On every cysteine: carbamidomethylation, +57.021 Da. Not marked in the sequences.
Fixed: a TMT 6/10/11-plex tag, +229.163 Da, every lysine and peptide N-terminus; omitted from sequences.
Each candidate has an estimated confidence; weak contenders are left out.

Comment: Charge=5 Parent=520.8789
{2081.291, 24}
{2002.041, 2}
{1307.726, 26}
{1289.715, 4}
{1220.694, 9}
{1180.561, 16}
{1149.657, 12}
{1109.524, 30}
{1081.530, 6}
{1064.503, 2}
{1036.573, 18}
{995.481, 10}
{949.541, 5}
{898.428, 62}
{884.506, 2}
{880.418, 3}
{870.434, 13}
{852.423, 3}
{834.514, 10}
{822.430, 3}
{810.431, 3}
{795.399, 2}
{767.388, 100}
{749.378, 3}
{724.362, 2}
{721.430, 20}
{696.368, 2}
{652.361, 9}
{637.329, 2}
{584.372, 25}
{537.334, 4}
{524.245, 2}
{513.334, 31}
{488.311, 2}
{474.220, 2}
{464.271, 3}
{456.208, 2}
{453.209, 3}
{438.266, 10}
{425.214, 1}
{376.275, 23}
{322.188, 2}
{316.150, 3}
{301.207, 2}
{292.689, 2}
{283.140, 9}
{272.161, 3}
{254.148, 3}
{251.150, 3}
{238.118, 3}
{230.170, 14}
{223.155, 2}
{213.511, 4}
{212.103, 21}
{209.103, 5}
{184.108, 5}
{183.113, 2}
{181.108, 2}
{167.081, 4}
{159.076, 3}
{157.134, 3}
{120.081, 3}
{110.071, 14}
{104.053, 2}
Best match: AHVDDMPNALSALSDLHAHK (very high, 99%)
PTMs: only the fixed ones
Chemical formula: C107[13C]8H184N30[15N]2O34S
Error: -0.1 ppm
Bond coverage: 19 of 19
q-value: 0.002
Precursor neutral mass: 2599.358 Da
Termini: one end was not made by the enzyme
Stretches of unproven order: none
Labelled peaks: 376.275 (y_1), 513.334 (y_2), 584.372 (y_3), 292.689 (y_3²⁺), 721.430 (y_4), 834.514 (y_5), 949.541 (y_6), 1036.573 (y_7), 1149.657 (y_8), 1220.694 (y_9), 1307.726 (y_10), 301.207 (b_1), 438.266 (b_2), 537.334 (b_3), 652.361 (b_4), 767.388 (b_5), 898.428 (b_6), 995.481 (b_7), 1109.524 (b_8), 1180.561 (b_9), 1289.715 (y_10-H2O), 749.378 (b_5-H2O), 880.418 (b_6-H2O), 870.434 (a_6), 1081.530 (a_8), 159.076 (int. SA), 181.108 (int. HA-CO), 184.108 (int. PN-CO), 209.103 (int. HA), 212.103 (int. PN), 223.155 (int. LH-CO), 251.150 (int. LH), 254.148 (int. ALS-H2O), 272.161 (int. ALS), 283.140 (int. PNA), 316.150 (int. LSD), 322.188 (int. LHA), 453.209 (int. SDLH), 104.053 (imm. M), 110.071 (imm. H), 230.170 (cleaved tag)

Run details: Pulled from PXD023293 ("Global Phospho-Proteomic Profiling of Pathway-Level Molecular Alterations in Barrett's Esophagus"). Taxon: Homo sapiens. Sample conditions: material: esophageal biopsy; multiplexed: Barrett's esophagus, paired adjacent normal and non-Barrett's control biopsies. Cleavage enzyme: trypsin. What were the spectra measured on? Q Exactive HF-X. Peaks come from MaxQuant's processed lists, in which most multiply charged fragments are given as 1+.